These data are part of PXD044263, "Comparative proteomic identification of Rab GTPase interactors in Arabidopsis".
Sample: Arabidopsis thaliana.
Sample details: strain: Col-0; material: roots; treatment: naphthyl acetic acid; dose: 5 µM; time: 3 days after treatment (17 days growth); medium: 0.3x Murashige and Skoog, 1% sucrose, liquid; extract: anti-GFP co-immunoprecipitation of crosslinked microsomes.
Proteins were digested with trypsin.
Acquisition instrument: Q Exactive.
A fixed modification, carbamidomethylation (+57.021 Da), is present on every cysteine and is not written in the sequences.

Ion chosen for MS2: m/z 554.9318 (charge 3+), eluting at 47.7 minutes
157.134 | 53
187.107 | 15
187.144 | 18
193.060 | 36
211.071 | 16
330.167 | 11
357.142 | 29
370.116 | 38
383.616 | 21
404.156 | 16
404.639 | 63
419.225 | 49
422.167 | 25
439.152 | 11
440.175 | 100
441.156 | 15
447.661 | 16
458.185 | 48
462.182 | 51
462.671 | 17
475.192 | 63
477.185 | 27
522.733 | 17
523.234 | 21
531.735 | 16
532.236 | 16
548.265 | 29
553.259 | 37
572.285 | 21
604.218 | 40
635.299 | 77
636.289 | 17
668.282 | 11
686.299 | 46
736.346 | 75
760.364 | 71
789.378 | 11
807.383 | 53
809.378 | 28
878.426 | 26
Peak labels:
211.071,b2-H2O+
330.167,internal TID
357.142,b3+
419.225,y4+
440.175,b4-H2O+
441.156,b4-NH3+
458.185,b4+
548.265,y5+
553.259,b5-H2O+
635.299,y6+
668.282,b6-H2O+
686.299,b6+
736.346,y7+
789.378,y8-H2O+
807.383,y8+
878.426,y9+
Best hit: [Acetyl]-EGQTIDVAATSESNAK, very likely
Chemical formula: C67H111N19O30; Monoisotopic mass: 1661.7744 Da; Backbone bonds with an ion: 9 of 15; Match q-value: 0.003; Measured neutral mass: 1661.774 Da; Stretches of unproven order: E1-Q3, I5-D6, S13-K16